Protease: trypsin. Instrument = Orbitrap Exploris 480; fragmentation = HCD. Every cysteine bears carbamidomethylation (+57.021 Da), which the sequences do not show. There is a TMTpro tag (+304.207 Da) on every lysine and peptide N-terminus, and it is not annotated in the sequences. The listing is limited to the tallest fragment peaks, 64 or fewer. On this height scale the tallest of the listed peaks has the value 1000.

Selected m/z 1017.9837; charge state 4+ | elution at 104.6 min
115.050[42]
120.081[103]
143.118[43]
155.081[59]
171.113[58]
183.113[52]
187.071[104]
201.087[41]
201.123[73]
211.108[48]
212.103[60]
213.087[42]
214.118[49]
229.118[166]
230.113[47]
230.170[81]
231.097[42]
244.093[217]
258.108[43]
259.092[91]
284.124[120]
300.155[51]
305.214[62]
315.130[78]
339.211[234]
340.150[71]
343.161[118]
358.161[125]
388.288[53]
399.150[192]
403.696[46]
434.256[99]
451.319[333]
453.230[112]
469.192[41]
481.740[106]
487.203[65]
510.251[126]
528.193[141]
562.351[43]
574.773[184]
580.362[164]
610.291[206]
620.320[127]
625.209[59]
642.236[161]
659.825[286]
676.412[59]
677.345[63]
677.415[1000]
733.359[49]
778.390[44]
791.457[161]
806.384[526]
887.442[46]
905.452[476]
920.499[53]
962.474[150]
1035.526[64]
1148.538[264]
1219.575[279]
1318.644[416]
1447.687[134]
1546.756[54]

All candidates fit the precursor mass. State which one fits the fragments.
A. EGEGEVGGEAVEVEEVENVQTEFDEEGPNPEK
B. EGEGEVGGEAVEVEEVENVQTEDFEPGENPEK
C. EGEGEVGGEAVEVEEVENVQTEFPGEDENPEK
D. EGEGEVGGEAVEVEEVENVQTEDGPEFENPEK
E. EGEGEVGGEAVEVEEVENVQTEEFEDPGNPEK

Choice C (EGEGEVGGEAVEVEEVENVQTEFPGEDENPEK).

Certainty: secure
Interpreted peaks: {"int(GG)": 115.05, "imm F": 120.08, "int(AV-CO)": 143.12, "int(PG)": 155.08, "int(AV)": 171.11, "int(GE)": 187.07, "int(EA)": 201.09, "int(EV-CO)": 201.12, "int(EV-H2O)": 211.11, "int(NP)": 212.10, "int(TE-H2O)": 213.09, "int(NV)": 214.12, "int(EV)": 229.12, "int(QT)": 230.11, "int(TE)": 231.10, "int(EN)": 244.09, "int(GEA)": 258.11, "int(EE)": 259.09, "int(PGE)": 284.12, "int(EAV)": 300.16, "intact tag": 305.21, "int(GGEA)": 315.13, "y3++": 339.21, "int(EVE-H2O)": 340.15, "int(VEN)": 343.16, "int(EVE)": 358.16, "int(PGED)": 399.15, "b1": 434.26, "y1": 451.32, "int(EVEE)": 487.20, "int(PGEDE)": 528.19, "y2-H2O": 562.35, "y2": 580.36, "b3": 620.32, "int(PGEDEN)": 642.24, "y9++": 659.83, "b4": 677.35, "y3": 677.42, "y10++": 733.36, "a5": 778.39, "y4": 791.46, "b5": 806.38, "b6-H2O": 887.44, "b6": 905.45, "y5": 920.50, "b7": 962.47, "y6": 1035.53, "b9": 1148.54, "b10": 1219.58, "b11": 1318.64, "b12": 1447.69, "b13": 1546.76}